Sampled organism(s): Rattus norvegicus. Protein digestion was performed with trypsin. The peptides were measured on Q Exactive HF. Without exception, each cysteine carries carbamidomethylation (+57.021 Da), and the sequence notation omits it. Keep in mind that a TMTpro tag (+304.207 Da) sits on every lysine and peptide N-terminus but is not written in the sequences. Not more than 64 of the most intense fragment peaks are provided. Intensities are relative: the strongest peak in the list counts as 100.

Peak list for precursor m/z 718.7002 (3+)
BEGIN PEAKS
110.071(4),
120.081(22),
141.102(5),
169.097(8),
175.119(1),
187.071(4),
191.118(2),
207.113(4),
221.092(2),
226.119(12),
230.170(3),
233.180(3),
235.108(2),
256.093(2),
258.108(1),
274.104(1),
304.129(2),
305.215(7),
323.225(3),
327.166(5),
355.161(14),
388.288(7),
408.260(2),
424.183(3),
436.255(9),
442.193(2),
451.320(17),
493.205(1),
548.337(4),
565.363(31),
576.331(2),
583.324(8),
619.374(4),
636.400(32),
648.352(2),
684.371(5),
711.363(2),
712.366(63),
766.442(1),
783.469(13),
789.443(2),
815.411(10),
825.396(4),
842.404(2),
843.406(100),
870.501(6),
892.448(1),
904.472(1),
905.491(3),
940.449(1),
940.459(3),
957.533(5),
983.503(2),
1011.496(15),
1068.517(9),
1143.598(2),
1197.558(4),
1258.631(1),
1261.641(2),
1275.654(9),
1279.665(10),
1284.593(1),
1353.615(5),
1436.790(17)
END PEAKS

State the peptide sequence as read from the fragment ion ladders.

For the precursor at m/z 718.7002 in charge state 3+, the neutral mass is 2153.079 Da.

Reading the y ions from the C-terminus, with water plus a proton (19.018) as the start:
y1 451.320: +432.302 = K(+304.21)
y2 565.363: +114.043 = N
y3 636.400: +71.037 = A
y4 783.469: +147.069 = F
y5 870.501: +87.032 = S
y6 957.533: +87.032 = S
y 1143.598: +186.065 = a gap consistent with W, or A + D, or E + G
Whole peptide (MH+) minus the last y ion: 1010.49 = a stretch that the mass alone does not identify

b ions: N-terminus first, starting mass one proton (1.007):
b1 436.255: +435.248 = M with the terminal +304.21
b2 583.324: +147.069 = F
b3 712.366: +129.042 = E
b4 843.406: +131.040 = M
b5 940.459: +97.053 = P
b6 1011.496: +71.037 = A
b7 1068.517: +57.021 = G
b8 1197.558: +129.041 = E
b9 1284.593: +87.035 = S

The matched peptide reads MFEMPAGESSFANK and has a calculated mass of 2153.078 Da.

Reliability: near certain, 99%
Fragment matches: 120.081 immonium F; 141.102 internal PA-CO; 169.097 internal PA; 187.071 internal GE; 207.113 internal SF-CO; 226.119 internal PAG; 235.108 internal SF; 256.093 internal GES-H2O; 258.108 internal AGE; 274.104 internal GES; 305.215 intact tag; 355.161 internal PAGE; 408.260 a1; 436.255 b1; 442.193 internal PAGES; 451.320 y1; 548.337 y2-NH3; 565.363 y2; 583.324 b2; 619.374 y3-NH3; 636.400 y3; 684.371 a3; 712.366 b3; 766.442 y4-NH3; 783.469 y4; 815.411 a4; 825.396 b4-H2O; 843.406 b4; 870.501 y5; 940.459 b5; 957.533 y6; 983.503 a6; 1011.496 b6; 1068.517 b7; 1143.598 y8; 1197.558 b8; 1284.593 b9; 1353.615 b10-H2O